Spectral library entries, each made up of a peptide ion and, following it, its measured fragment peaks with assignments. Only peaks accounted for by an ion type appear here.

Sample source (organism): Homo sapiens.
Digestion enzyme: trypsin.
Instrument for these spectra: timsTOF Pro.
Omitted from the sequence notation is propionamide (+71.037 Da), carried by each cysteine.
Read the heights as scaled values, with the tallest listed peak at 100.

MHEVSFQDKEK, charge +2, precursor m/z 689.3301
<pre>
269.107;54 (b(2))
398.152;100 (b(3))
404.251;10 (y(3))
469.225;12 (a(4))
497.219;28 (b(4))
519.279;17 (y(4))
584.247;15 (b(5))
623.807;88 (y(10)^2+)
647.342;10 (y(5))
680.331;24 (precursor-18^2+)
794.401;40 (y(6))
881.439;78 (y(7))
962.501;11 (y(8)-18)
980.502;80 (y(8))
1109.552;77 (y(9))
</pre>
Assignment confidence: firm

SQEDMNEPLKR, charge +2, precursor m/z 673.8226
<pre>
303.219;12 (y(2))
345.144;19 (b(3))
460.168;40 (b(4))
493.249;16 (y(8)-17^2+)
513.352;100 (y(4))
566.273;38 (y(9)^2+)
621.301;15 (y(10)-18^2+)
621.796;32 (y(10)-17^2+)
630.307;15 (y(10)^2+)
630.814;21 (y(10)^2+ M+1)
642.392;41 (y(5))
665.313;58 (precursor-17^2+)
705.254;12 (b(6))
756.436;70 (y(6))
870.459;13 (y(7)-17)
887.472;52 (y(7))
1002.504;70 (y(8))
1131.542;96 (y(9))
</pre>
Assignment confidence: firm